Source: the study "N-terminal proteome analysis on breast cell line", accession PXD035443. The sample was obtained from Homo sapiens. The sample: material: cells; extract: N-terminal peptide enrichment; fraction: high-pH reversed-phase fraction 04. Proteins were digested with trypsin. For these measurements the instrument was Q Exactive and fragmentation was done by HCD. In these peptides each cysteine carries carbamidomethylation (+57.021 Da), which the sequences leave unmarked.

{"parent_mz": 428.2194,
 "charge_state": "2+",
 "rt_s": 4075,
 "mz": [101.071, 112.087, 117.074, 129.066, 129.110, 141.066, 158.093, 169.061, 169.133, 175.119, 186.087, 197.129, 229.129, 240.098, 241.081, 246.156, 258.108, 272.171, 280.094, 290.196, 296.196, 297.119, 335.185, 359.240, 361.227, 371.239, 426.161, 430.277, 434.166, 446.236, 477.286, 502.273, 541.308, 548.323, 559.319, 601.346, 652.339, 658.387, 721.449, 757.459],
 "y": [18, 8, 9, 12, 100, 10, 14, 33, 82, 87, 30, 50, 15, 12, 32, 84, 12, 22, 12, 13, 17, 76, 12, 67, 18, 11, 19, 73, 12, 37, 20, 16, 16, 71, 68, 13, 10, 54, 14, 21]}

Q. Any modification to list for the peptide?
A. Yes. Reportable: cyclisation to pyroglutamate on the N-terminus.

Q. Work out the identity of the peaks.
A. 175.119 (y1 +R) | 246.156 (y2 +A) | 359.240 (y3 +L) | 430.277 (y4 +A) | 559.319 (y5 +E) | 169.061 (b2 +(pyro)-QG) | 297.119 (b3 +Q) | 426.161 (b4 +E) | 158.093 (y1-NH3) | 229.129 (y2-NH3) | 541.308 (y5-H2O) | 335.185 (y6-H2O²⁺) | 280.094 (b3-NH3) | 141.066 (a2) | 186.087 (internal GQ) | 240.098 (internal QE-H2O) | 258.108 (internal QE) | 101.071 (immonium Q) | 112.087 (immonium R-NH3)

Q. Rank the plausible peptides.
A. (pyro)-QGQEALAR (confident)

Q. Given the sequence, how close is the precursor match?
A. Since the calculated m/z is 428.2196, the error works out to -0.4 ppm.

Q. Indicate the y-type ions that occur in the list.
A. y1, y2, y3, y4 and y5.